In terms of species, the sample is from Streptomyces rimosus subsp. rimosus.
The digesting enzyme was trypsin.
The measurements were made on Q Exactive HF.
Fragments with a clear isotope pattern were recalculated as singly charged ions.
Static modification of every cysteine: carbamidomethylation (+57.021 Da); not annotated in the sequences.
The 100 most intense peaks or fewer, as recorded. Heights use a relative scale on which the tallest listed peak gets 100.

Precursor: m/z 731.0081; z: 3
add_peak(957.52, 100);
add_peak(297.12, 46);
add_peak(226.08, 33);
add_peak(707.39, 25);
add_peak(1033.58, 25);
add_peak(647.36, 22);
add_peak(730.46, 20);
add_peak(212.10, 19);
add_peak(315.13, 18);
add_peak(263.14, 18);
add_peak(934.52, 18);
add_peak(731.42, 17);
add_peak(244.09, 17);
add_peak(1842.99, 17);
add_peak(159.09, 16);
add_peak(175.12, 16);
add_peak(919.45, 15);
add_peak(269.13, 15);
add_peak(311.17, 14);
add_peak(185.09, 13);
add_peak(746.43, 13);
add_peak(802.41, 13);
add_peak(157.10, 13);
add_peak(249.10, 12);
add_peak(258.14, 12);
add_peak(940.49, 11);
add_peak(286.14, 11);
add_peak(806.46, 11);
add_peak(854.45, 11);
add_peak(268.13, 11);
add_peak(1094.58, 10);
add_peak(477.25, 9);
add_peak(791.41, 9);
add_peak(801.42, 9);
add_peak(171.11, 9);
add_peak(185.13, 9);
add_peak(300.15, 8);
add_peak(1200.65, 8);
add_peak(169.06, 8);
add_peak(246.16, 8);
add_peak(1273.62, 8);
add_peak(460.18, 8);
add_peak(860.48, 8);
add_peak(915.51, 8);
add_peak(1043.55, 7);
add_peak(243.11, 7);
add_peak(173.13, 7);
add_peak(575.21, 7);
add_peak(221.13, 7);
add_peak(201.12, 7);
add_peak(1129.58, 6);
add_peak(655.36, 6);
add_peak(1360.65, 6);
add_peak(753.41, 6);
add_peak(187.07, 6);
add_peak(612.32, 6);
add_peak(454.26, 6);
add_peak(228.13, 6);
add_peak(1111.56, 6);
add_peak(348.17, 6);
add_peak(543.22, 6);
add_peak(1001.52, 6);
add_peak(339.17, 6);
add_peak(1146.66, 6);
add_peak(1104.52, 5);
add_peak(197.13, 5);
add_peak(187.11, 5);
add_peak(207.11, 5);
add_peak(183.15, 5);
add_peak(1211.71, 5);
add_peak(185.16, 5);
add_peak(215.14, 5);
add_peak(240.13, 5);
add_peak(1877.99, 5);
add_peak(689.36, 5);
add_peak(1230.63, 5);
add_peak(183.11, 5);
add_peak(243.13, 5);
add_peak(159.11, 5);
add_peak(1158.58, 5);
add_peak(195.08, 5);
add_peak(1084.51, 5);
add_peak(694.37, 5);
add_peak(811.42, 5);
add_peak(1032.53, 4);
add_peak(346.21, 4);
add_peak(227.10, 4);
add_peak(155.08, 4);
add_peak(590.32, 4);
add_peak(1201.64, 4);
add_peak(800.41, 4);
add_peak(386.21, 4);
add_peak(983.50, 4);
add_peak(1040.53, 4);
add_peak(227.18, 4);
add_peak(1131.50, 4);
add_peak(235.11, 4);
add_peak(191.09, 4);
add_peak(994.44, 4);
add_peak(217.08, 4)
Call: no reliable match
Neutral mass: 2190.002 Da